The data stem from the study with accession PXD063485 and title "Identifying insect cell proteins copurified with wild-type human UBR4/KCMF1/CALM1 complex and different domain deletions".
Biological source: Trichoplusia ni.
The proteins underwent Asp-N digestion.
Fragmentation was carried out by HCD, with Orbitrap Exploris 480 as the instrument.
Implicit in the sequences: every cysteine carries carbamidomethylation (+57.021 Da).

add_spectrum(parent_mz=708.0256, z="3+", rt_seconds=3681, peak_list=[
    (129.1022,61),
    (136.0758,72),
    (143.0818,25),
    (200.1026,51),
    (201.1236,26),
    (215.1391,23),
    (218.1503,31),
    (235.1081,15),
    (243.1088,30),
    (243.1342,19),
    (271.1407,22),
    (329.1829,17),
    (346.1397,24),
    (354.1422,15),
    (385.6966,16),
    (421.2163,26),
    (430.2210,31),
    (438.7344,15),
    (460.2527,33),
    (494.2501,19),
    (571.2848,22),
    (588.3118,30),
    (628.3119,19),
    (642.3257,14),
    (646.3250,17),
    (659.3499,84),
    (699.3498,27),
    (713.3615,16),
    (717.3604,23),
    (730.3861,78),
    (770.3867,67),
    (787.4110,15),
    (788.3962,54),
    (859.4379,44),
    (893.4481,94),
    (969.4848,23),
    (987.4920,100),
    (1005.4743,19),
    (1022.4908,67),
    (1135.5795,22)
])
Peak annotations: [(218.15, "y2 +KA"), (460.25, "y4 +NQ"), (588.31, "y5 +Q"), (659.35, "y6 +A"), (730.39, "y7 +A"), (893.45, "y8 +Y"), (1022.49, "y9 +E"), (1135.58, "y10 +I"), (646.33, "b6"), (717.36, "b7 +A"), (788.40, "b8 +A"), (859.44, "b9 +A"), (430.22, "b9++"), (987.49, "b10 +Q"), (494.25, "b10++"), (201.12, "y2-NH3"), (329.18, "y3-NH3"), (571.28, "y5-NH3"), (642.33, "y6-NH3"), (713.36, "y7-NH3"), (1005.47, "y9-NH3"), (628.31, "b6-H2O"), (699.35, "b7-H2O"), (770.39, "b8-H2O"), (385.70, "b8-H2O++"), (421.22, "b9-H2O++"), (969.48, "b10-H2O"), (143.08, "int(AA)"), (200.10, "int(AQ)"), (215.14, "int(IE-CO)"), (235.11, "int(YA)"), (243.11, "int(QN)"), (243.13, "int(IE)"), (271.14, "int(AAQ)"), (136.08, "imm(Y)")]
Sequences that fit:
- EAMKSVAAAQIEYAAQNQKA, 99%
Formula: C90H148N26O31S | Monoisotopic mass: 2121.0525 Da | Precursor error: +1.2 ppm | Share of listed intensity explained: 91% | Cleavages seen: 12 of 19 | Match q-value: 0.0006 | Protein: Eukaryotic translation initiation factor 3 subunit M (LOC113508254, A0A7E5X1G5) | Organism: Trichoplusia ni | Measured neutral mass: 2121.055 Da | Cleavage: one end was not made by the enzyme | Order not fixed by the main ion series: E1-V6, N17-Q18, K19-A20